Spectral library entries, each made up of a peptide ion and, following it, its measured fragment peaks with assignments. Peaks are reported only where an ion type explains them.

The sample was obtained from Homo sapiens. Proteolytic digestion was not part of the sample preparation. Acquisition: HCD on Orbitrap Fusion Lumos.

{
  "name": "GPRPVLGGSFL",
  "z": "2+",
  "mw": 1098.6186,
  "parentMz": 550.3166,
  "mz": [120.08,132.10,207.11,235.11,279.17,311.18,402.23,507.30,620.39,677.41,734.43,793.47,803.45,821.46,940.54,968.53],
  "intensity": [100,18,9,10,27,14,17,9,18,8,23,21,52,86,20,36],
  "ann": ["immonium F","y1","internal-SF-CO","internal-SF","y2","b3","b9-H2O 2+","b5","b6","b7","b8","a9","b9-H2O","b9","a10","b10"]
}
Match confidence: confident

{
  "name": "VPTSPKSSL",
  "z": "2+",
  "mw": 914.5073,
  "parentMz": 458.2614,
  "mz": [132.10,169.13,171.11,181.10,197.13,199.11,201.12,226.15,313.19,399.72,400.22,408.73,531.31,618.35,701.38,719.39,816.45],
  "intensity": [9,11,13,6,12,14,5,21,5,5,6,100,41,32,5,38,19],
  "ann": ["y1","a2","internal-PT-CO","internal-PT-H2O","b2","internal-PT","y2-H2O","internal-PK","internal-SPK","y8-H2O 2+","internal-SPKS","y8 2+","y5","y6","y7-H2O","y7","y8"]
}
Match confidence: confident

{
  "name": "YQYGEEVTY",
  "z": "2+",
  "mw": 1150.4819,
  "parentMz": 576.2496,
  "mz": [136.08,182.08,187.07,201.12,265.12,283.13,292.13,316.11,350.13,455.19,479.18,641.26,679.29,770.30],
  "intensity": [81,100,9,10,16,63,35,12,6,7,19,8,10,17],
  "ann": ["immonium Y","y1","internal-GE","internal-VT","y2-H2O","y2","b2","internal-GEE","internal-YGE","b3","internal-YGEE","b5","y6-H2O","b6"]
}
Match confidence: confident

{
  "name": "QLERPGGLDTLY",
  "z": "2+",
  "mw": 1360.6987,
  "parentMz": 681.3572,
  "mz": [136.08,182.08,187.14,197.13,214.15,215.14,295.17,440.21,474.75,510.27,525.27,581.81,624.35,672.35,721.36,738.39,834.45,949.48,966.50,1049.54,1067.55,1120.57,1163.61,1180.63],
  "intensity": [59,56,31,20,23,18,24,18,37,34,100,19,26,34,37,19,18,47,88,67,73,27,32,24],
  "ann": ["immonium Y","y1","internal-TL-CO","internal-TL-H2O","a2","internal-TL","y2","internal-PGGLD","b9-H2O 2+","b4-NH3","b10-H2O 2+","b11-H2O 2+","b5","parent-H2O 2+","b7-NH3","b7","b8-NH3","b9-NH3","b9","b10-H2O","b10","y10","b11-NH3","b11"]
}
Match confidence: confident

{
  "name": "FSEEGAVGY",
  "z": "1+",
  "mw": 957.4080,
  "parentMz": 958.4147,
  "mz": [120.08,228.13,235.11,239.10,258.11,298.10,316.11,328.11,346.12,357.18,364.15,403.14,493.19,532.20,593.26,603.24,621.25],
  "intensity": [79,38,44,45,100,43,49,33,40,32,34,28,29,31,52,90,59],
  "ann": ["immonium F","internal-GAV","b2","y2","internal-EGA","internal-EEG-H2O","internal-EEG","internal-SEE-H2O","internal-SEE","internal-EGAV","b3","internal-SEEG","b4","b5-H2O","a6","b6-H2O","b6"]
}
Match confidence: confident